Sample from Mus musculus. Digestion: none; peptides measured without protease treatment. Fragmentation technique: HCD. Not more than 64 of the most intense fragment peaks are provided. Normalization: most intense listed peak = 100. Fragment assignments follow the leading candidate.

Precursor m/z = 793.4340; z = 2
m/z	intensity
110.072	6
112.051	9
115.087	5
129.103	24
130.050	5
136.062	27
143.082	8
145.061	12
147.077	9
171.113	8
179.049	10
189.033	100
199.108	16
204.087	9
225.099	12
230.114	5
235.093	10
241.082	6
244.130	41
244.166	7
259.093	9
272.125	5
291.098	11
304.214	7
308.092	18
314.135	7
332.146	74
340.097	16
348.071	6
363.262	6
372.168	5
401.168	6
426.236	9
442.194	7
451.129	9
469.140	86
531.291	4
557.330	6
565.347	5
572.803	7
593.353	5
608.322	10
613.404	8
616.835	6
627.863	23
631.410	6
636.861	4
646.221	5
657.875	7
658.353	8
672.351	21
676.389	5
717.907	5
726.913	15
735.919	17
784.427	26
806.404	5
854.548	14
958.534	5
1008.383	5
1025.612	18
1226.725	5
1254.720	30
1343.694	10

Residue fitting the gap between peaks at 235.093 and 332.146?
With a residue mass of 97.053, proline (P) matches the gap of 97.053.

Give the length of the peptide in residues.
Residues: 14.

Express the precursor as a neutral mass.
Subtract 1.00728 from the m/z and multiply the result by 2: 1584.853 Da.

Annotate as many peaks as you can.
- y2, 235.093
- y3, 332.146
- y8, 958.534
- y10^2+, 593.353
- y11^2+, 657.875
- b2, 143.082
- b3, 272.125
- b4, 401.168
- b7, 784.427
- b9, 1025.612
- b11, 1254.720
- b11^2+, 627.863
- b12^2+, 676.389
- b13^2+, 726.913
- y3-18, 314.135
- y4-18, 442.194
- b13-18^2+, 717.907
- a2, 115.087
- a3, 244.130
- a11, 1226.725

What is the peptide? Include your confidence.
AAEEVKRLKTQPTD
Reliability: 0.99

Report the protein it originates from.
Acyl-CoA-binding protein (Dbi, P31786), residues 9 to 22.

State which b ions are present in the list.
b2, b3, b4, b7, b9, b11, b12 and b13.

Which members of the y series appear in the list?
y2, y3, y8, y10 and y11.